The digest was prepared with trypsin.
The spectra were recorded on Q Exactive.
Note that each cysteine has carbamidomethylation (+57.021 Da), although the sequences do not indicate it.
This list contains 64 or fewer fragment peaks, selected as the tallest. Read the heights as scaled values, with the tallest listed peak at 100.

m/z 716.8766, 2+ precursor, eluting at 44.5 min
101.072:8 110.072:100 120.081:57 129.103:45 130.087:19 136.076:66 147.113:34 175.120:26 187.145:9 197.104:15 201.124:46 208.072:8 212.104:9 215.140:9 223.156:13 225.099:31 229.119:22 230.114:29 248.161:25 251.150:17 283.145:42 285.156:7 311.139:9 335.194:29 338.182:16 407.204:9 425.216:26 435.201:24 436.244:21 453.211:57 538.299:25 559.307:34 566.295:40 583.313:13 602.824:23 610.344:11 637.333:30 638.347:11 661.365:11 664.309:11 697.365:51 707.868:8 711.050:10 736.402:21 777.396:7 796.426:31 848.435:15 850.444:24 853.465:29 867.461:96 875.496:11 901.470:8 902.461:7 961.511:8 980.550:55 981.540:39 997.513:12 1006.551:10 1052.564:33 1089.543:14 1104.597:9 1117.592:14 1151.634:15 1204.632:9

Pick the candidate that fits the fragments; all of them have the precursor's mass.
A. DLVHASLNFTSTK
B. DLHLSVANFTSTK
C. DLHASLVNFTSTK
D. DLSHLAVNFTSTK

Answer: D

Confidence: confident, 99%
Explained peaks: 110.072 is immonium H, 120.081 is immonium F, 129.103 is y1-H2O, 130.087 is y1-NH3, 147.113 is y1, 197.104 is internal SH-CO, 201.124 is a2, 223.156 is internal HL-CO, 225.099 is internal SH, 229.119 is b2, 248.161 is y2, 251.150 is internal HL, 285.156 is internal AVN, 335.194 is y3, 338.182 is internal LSH, 425.216 is a4, 435.201 is b4-H2O, 436.244 is y4, 453.211 is b4, 538.299 is a5, 559.307 is y10^2, 566.295 is b5, 583.313 is y5, 602.824 is y11^2, 637.333 is b6, 707.868 is precursor-H2O^2, 736.402 is b7, 796.426 is y7, 850.444 is b8, 867.461 is y8, 980.550 is y9, 997.513 is b9, 1117.592 is y10, 1204.632 is y11